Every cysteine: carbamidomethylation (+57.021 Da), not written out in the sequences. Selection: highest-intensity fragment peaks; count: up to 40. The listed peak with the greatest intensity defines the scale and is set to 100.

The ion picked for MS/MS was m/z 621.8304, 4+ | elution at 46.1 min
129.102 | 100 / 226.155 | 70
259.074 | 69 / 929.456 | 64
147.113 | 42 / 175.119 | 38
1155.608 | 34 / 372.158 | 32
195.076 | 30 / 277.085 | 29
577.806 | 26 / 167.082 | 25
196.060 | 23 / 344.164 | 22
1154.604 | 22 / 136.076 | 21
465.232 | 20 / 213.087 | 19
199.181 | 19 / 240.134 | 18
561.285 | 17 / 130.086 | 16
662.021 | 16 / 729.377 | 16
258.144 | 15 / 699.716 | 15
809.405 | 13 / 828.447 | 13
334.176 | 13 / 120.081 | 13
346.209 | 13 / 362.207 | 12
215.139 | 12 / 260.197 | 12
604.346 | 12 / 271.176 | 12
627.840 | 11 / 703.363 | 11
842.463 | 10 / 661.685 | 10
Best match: EM(+15.99)ILTEKEQIVPKPEEEVAQK [0.90]
Precursor error: +3.9 ppm; Explained intensity: 49%; From protein: Large ribosomal subunit protein uL22 (RPL17, P18621); Organism: Homo sapiens; Precursor neutral mass: 2483.292 Da; Order not fixed by the main ion series: E1-M2, I3-V11, P12-K13, P14-E15, E16-V18, A19-Q20
Peak assignments: y1-H2O at 129.102; y1-NH3 at 130.086; y1 at 147.113; b2-CH4SO at 213.087; y2-NH3 at 258.144; b2-H2O at 259.074; b2 at 277.085; y3 at 346.209; b3-H2O at 372.158; y8^2+ at 465.232; y10^2+ at 577.806; y6 at 703.363; y8 at 929.456; y10 at 1154.604

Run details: Taxon: Homo sapiens. Conditions of this sample: clinical group: histologically normal; time: fetal; material: liver; extract: basic reversed-phase peptide fractionation; method: basic reversed-phase fractionation, LTQ Orbitrap Elite; fraction: 32. Precursors were fragmented using HCD.